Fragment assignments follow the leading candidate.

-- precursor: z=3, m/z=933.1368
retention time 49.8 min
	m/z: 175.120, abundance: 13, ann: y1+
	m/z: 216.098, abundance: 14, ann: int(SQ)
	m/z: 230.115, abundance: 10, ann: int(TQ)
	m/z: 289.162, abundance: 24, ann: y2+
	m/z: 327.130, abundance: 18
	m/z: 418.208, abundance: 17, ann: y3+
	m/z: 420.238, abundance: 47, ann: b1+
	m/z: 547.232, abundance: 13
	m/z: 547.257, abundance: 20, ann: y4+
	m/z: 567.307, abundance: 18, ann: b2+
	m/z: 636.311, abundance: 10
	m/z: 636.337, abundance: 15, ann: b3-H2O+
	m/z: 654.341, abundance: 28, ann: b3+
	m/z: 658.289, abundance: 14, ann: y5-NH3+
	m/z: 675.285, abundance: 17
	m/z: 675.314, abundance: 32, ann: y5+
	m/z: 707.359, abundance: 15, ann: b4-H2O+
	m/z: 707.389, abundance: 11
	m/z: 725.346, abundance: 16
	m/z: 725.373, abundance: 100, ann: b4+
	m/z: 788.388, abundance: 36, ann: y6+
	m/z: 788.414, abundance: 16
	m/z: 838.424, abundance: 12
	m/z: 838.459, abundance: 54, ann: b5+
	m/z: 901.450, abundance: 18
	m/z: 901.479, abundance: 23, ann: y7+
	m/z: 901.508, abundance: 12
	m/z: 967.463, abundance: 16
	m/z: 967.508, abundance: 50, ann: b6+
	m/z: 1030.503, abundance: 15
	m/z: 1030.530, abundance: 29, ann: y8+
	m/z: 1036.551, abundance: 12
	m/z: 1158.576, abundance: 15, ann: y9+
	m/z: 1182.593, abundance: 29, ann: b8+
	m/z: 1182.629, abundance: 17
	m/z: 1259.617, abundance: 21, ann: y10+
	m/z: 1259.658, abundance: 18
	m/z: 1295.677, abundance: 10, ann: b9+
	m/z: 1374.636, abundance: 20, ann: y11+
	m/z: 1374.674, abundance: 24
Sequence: (+304.21)-DFSALESQLQDTQELLQEENR
Estimated probability: 99%
Alternative assignments: -
Precursor mass error: +5.9 ppm; Explained intensity: 73%; Bond coverage: 19 of 20; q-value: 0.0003; Taxon: Felis catus; Order not shown by the fragments: S7-Q8

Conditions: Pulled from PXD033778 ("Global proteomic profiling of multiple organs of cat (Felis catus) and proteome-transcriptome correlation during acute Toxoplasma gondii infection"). Sample from Felis catus. The sample: time: 7 days post-infection. Digestion: trypsin. The measurements were made on TripleTOF 5600.